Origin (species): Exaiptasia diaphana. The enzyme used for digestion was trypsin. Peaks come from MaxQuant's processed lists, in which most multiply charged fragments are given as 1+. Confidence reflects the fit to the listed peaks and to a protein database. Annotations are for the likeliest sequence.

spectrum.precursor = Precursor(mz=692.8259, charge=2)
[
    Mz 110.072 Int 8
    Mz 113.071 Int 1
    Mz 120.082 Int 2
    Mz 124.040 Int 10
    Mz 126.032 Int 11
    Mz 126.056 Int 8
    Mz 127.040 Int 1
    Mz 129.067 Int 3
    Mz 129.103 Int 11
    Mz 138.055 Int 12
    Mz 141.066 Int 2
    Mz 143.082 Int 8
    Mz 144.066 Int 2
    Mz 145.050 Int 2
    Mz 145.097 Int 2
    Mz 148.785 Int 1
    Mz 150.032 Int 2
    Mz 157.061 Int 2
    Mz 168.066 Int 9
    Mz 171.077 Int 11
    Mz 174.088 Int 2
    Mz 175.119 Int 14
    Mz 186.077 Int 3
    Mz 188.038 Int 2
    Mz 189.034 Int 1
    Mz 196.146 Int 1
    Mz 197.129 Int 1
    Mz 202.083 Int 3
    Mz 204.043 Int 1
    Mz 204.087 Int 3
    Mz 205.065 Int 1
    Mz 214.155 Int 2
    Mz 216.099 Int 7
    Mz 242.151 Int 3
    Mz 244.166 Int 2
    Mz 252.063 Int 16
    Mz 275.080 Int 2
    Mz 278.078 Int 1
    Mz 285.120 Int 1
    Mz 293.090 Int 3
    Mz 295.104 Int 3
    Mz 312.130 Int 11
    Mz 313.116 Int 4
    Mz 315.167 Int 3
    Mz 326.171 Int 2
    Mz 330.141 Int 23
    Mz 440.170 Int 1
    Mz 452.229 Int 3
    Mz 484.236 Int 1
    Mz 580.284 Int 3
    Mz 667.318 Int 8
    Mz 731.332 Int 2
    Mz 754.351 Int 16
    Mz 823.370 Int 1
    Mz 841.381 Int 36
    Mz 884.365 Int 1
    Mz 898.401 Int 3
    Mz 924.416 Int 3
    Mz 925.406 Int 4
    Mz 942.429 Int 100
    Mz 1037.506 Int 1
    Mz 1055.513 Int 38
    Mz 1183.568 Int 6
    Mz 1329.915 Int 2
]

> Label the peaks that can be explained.
m/z 175.119: y1
m/z 452.229: y3
m/z 580.284: y4
m/z 667.318: y5
m/z 754.351: y6
m/z 841.381: y7
m/z 942.429: y8
m/z 1055.513: y9
m/z 1183.568: y10
m/z 202.083: b2
m/z 330.141: b3
m/z 823.370: y7-H2O
m/z 924.416: y8-H2O
m/z 925.406: y8-NH3
m/z 1037.506: y9-H2O
m/z 312.130: b3-H2O
m/z 313.116: b3-NH3
m/z 174.088: a2
m/z 214.155: int(QI-CO)
m/z 216.099: int(SQ)
m/z 242.151: int(QI)

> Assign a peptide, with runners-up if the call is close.
1. NSQITSSSQYNR (0.99)